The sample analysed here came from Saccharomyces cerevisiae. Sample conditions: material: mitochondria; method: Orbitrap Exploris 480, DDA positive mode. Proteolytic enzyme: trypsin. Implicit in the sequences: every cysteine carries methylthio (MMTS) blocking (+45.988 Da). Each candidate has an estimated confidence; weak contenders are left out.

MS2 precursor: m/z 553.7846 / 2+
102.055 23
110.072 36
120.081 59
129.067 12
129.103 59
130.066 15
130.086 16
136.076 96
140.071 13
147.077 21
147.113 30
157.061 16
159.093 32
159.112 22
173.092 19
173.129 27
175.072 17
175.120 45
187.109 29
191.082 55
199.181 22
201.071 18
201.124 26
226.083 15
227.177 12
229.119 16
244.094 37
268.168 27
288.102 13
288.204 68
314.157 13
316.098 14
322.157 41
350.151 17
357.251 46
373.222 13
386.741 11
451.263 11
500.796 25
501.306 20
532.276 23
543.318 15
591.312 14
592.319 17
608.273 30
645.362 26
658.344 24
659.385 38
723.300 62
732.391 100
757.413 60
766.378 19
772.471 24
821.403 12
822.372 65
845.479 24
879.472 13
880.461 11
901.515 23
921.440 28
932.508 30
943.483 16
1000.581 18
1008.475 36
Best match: SSSLSLEDIR (very likely, 90%)
Mods: none | Molecular formula: C45H79N13O19 | Theoretical neutral mass: 1105.5615 Da | Matched intensity: 23% | Bonds covered: 7 of 9 | Organism: Saccharomyces cerevisiae | Order taken from the database: E7-D8
Peak labels: {"imm E": 102.06, "a2": 147.08, "b2-H2O": 157.06, "b2": 175.07, "y1": 175.12, "b3-H2O": 244.09, "y2": 288.20, "y4": 532.28, "y5": 645.36, "y6": 732.39, "y7": 845.48, "y8": 932.51}